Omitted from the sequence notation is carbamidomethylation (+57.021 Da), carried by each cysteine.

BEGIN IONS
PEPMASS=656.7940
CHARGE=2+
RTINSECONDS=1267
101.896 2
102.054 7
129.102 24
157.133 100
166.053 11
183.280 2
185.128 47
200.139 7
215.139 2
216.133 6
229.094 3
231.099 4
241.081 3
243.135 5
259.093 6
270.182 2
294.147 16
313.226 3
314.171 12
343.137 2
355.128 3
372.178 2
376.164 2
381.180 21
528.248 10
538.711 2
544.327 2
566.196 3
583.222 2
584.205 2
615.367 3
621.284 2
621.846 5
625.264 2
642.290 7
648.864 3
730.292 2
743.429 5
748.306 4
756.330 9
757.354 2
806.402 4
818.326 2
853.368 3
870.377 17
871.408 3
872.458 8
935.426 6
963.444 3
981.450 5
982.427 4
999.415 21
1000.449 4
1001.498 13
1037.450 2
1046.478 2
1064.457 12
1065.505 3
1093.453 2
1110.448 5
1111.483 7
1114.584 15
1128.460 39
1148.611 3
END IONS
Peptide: AIEENNNFSKM(ox)
ID confidence: fair
Other contenders: ALEENNNFSKM(ox) (speculative)
The sequence fits with Ile and with Leu.
Precursor neutral mass: 1311.573 Da
Ions assigned (best match): 102.054 [imm. E] | 157.133 [a2] | 166.053 [y1] | 185.128 [b2] | 215.139 [internal IE-CO] | 216.133 [internal SK] | 229.094 [internal NN] | 231.099 [internal EE-CO] | 241.081 [internal EE-H2O] | 243.135 [internal IE] | 259.093 [internal EE] | 294.147 [y2] | 314.171 [b3] | 343.137 [internal NNN] | 372.178 [internal IEE] | 376.164 [internal NNF] | 381.180 [y3] | 528.248 [y4] | 625.264 [y5-NH3] | 642.290 [y5] | 756.330 [y6] | 870.377 [y7] | 935.426 [y8-CH4SO] | 999.415 [y8] | 1064.457 [y9-CH4SO] | 1110.448 [y9-H2O] | 1128.460 [y9]

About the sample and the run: The biological material was derived from Homo sapiens. Fragmentation mode: HCD.